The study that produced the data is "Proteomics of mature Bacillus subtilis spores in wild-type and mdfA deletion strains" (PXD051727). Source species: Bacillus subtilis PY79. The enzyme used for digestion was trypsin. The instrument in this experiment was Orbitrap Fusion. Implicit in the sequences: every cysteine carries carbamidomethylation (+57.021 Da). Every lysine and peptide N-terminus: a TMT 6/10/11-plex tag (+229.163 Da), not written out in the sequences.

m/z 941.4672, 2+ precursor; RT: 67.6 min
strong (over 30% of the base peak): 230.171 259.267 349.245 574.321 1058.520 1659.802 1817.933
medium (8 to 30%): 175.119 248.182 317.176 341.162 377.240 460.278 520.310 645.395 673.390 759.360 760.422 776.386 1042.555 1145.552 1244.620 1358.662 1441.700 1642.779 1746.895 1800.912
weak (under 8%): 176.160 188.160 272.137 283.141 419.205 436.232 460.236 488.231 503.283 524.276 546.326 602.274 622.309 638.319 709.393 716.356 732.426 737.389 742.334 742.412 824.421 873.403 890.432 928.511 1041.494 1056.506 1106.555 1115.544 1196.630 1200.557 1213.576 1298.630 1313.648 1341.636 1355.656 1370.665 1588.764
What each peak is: {"175.119": "y1 +R", "436.232": "y3 +FN", "622.309": "y4 +W", "776.386": "y6 +PG", "890.432": "y7 +N", "1058.520": "y9 +PA", "1145.552": "y10 +S", "1244.620": "y11 +V", "1358.662": "y12 +N", "377.240": "b1 +F", "524.276": "b2 +M(+15.99)", "638.319": "b3 +N", "737.389": "b4 +V", "824.421": "b5 +S", "1106.555": "b8 +PAN", "272.137": "y2-NH3", "419.205": "y3-NH3", "759.360": "y6-NH3", "873.403": "y7-NH3", "1041.494": "y9-NH3", "1341.636": "y12-NH3", "1441.700": "y13-CH4SO", "460.278": "b2-CH4SO", "574.321": "b3-CH4SO", "673.390": "b4-CH4SO", "760.422": "b5-CH4SO", "928.511": "b7-CH4SO", "1042.555": "b8-CH4SO", "1196.630": "b10-CH4SO", "349.245": "a1", "709.393": "a4", "283.141": "internal PAN", "341.162": "internal PGW", "488.231": "internal PGWF", "602.274": "internal PGWFN", "230.171": "tag ion"}
Suggested sequence: FM(+15.99)NVSPANPGWFNR 0.99
Theoretical neutral mass: 1880.9195 Da | Mass error: +0.2 ppm | Matched intensity: 56% | Bond coverage: 10 of 13 | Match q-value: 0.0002 | Species: Bacillus subtilis | Precursor neutral mass: 1880.920 Da